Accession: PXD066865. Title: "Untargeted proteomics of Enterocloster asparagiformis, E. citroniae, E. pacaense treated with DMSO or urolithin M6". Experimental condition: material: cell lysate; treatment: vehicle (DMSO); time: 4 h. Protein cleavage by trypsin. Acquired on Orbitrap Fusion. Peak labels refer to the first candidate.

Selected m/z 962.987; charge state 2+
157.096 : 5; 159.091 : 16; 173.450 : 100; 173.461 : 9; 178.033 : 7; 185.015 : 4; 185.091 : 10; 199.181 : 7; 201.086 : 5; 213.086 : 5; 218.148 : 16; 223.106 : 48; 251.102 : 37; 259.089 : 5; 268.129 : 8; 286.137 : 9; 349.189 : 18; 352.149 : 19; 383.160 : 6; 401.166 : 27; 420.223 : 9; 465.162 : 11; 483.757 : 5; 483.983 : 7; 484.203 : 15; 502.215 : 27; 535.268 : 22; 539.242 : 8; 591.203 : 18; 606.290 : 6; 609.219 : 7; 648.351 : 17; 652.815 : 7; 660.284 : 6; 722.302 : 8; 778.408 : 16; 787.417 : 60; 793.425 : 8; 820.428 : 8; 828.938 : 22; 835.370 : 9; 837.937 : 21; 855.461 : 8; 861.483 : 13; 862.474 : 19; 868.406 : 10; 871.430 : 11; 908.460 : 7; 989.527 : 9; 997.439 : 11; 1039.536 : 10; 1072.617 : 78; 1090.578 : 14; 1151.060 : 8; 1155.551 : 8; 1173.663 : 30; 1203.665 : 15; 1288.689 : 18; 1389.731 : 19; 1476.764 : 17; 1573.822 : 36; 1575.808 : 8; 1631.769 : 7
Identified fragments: 218.148 -> y2 +AK, 349.189 -> y3 +M, 535.268 -> y4 +W, 648.351 -> y5 +L, 862.474 -> y7 +TL, 1072.617 -> y9 +PL, 1173.663 -> y10 +T, 1288.689 -> y11 +D, 1389.731 -> y12 +T, 1476.764 -> y13 +S, 1573.822 -> y14 +P, 787.417 -> y14^2, 837.937 -> y15^2 +T, 251.102 -> b2 +SY, 352.149 -> b3 +T, 778.408 -> y14-H2O^2, 828.938 -> y15-H2O^2, 223.106 -> a2, 157.096 -> int PS-CO, 185.091 -> int PS, 268.129 -> int TPS-H2O, 286.137 -> int TPS, 401.166 -> int PSTD, 502.215 -> int PSTDT, 159.091 -> Imm-W
Candidate sequences:
#1 SYTPSTDTPLTLLWMAK (0.99)
PTMs: none; Molecular formula: C88H137N19O27S; Calculated monoisotopic mass: 1923.9652 Da; Matched intensity: 59%; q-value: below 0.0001; From protein: ABC transporter substrate-binding protein (WMQ36_14435, A0ABV1D6Z7); Location: 382-398; Protein's organism: Enterocloster hominis; Neutral mass: 1923.959 Da